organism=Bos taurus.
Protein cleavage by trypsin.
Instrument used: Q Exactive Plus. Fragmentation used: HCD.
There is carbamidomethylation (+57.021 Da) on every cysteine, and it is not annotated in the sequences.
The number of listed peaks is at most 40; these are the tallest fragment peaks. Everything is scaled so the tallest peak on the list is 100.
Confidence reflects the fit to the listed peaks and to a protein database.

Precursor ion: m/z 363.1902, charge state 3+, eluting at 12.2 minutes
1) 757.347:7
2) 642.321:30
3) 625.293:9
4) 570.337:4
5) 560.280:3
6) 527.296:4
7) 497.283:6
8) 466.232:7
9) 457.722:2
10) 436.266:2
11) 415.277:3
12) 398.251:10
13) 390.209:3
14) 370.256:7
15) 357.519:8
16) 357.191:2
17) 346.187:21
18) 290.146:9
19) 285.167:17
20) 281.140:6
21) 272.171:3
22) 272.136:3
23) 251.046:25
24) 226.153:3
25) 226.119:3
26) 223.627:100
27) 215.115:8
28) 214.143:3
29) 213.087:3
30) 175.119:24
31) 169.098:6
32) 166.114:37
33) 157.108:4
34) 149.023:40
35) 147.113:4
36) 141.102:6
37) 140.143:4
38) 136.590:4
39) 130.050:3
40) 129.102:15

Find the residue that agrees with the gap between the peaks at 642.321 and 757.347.
The separation is 115.026, consistent with aspartate (D) at residue mass 115.027.

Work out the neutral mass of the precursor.
It comes to 1086.549 Da, via (m/z − 1.00728) × 3.

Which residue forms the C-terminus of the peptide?
Arginine, written R.

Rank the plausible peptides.
1. RQLEDDRR 0.90

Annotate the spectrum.
ion	m/z
y1	175.119
y2(2+)	166.114
y3(2+)	223.627
y4(2+)	281.140
y7(2+)	466.232
b2	285.167
b3	398.251
b4	527.296
b5	642.321
b6	757.347
y1-H2O	157.108
y3-NH3(2+)	215.115
y4-H2O(2+)	272.136
y7-NH3(2+)	457.722
b5-NH3	625.293
a3	370.256
p-H2O(3+)	357.191
p-NH3(3+)	357.519